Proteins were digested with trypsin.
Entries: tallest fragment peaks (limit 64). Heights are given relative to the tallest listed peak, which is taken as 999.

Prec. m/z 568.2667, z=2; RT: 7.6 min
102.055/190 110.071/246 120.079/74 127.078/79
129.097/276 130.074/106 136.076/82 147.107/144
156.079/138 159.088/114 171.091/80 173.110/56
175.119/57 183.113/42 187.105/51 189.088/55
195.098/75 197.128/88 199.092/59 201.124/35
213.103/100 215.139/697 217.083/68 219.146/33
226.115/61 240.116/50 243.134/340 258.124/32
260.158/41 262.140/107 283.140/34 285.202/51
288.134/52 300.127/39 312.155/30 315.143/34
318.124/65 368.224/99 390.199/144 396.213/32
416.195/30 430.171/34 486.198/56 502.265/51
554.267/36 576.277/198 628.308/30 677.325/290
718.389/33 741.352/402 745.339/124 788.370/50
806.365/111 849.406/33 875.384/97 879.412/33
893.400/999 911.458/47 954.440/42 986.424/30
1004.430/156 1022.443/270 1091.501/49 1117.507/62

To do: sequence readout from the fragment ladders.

Precursor neutral mass is 1134.519 Da (m/z 568.2667, charge state 2+).

y ladder from the C-terminus, baseline water + proton = 19.018:
y2 262.140: +243.122 = possibly D + K, or R + S
y3 390.199: +128.059 = Q
y4 576.277: +186.078 = W
y5 677.325: +101.048 = T
y6 806.365: +129.040 = E
y7 893.400: +87.035 = S
y8 1022.443: +129.043 = E
From the last y ion to the whole peptide (MH+): 113.08 = L/I

These singly charged ions give only part of the sequence: LESETWQ[243.122 Da]. Read L as L or I.

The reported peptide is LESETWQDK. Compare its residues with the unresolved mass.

243.122 Da is DK, whose residues add up to 243.122.
Its calculated mass is 1134.519 Da, and the precursor gives 1134.519.

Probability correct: 0.99
Assigned peaks: 262.140: y2, 390.199: y3, 576.277: y4, 677.325: y5, 806.365: y6, 893.400: y7, 1022.443: y8, 243.134: b2, 875.384: y7-H2O, 1004.430: y8-H2O, 312.155: b3-H2O, 215.139: a2, 189.088: internal ES-CO, 217.083: internal ES, 288.134: internal TW, 315.143: internal WQ, 416.195: internal TWQ, 430.171: internal WQD, 102.055: imm(E)